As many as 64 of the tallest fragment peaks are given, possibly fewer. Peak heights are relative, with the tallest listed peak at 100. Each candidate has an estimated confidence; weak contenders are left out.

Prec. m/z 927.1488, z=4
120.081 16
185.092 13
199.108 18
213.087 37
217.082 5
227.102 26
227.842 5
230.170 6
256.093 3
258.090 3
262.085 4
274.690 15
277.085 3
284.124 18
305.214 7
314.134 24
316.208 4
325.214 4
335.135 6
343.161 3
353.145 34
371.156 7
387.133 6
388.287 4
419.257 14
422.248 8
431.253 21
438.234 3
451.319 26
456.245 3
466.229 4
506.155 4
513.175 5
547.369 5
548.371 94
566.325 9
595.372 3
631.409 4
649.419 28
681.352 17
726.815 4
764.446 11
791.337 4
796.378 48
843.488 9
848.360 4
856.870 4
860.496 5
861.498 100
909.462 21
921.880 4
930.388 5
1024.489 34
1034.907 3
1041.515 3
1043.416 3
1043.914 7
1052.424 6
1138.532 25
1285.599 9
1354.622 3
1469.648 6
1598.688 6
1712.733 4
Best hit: (+304.21)-NFDDLDNFS(+79.97)DENM(+15.99)EDC(+57.02)PEGSIPDTPK(+304.21)
Estimated confidence: firm, 99%
PTMs: a TMTpro tag on the N-terminus, phosphorylation on S9, oxidation on M13, carbamidomethylation on C16 and a TMTpro tag on K26
Chemical formula: C140[13C]14H232N33[15N]4O62PS2
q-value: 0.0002
Source protein: Sal-like protein 1 (SALL1, Q9NSC2)
Position in protein: 817-842
Protein's organism: Homo sapiens
Identified fragments: 120.08 imm. F, 185.09 int PD-CO, 199.11 int TP, 213.09 int PD, 217.08 int DT, 227.10 int PE, 258.09 int C(+57.02)P, 262.09 int NM(+15.99), 274.69 y2 2+, 277.09 int M(+15.99)E, 284.12 int PEG, 305.21 whole tag, 314.13 int PDT, 316.21 y3-H2O 2+, 325.21 y3 2+, 343.16 int LDN, 371.16 int PEGS, 387.13 int C(+57.02)PE, 419.26 b1, 422.25 y5-H2O 2+, 431.25 y5 2+, 451.32 y1, 506.16 int DENM(+15.99), 548.37 y2, 566.33 b2, 631.41 y3-H2O, 649.42 y3, 681.35 b3, 764.45 y4, 796.38 b4, 843.49 y5-H2O, 861.50 y5, 909.46 b5, 1024.49 b6, 1138.53 b7, 1285.60 b8, 1354.62 b9-H3PO4, 1469.65 b10-H3PO4, 1598.69 b11-H3PO4, 1712.73 b12-H3PO4

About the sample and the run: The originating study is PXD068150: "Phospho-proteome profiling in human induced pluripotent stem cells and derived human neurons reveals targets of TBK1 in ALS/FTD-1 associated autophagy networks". Biological source: Homo sapiens. Conditions of this sample: method: TMTpro 18-plex, Orbitrap HCD MS2. Enzyme used for proteolysis: trypsin. The peptide ions were fragmented by HCD.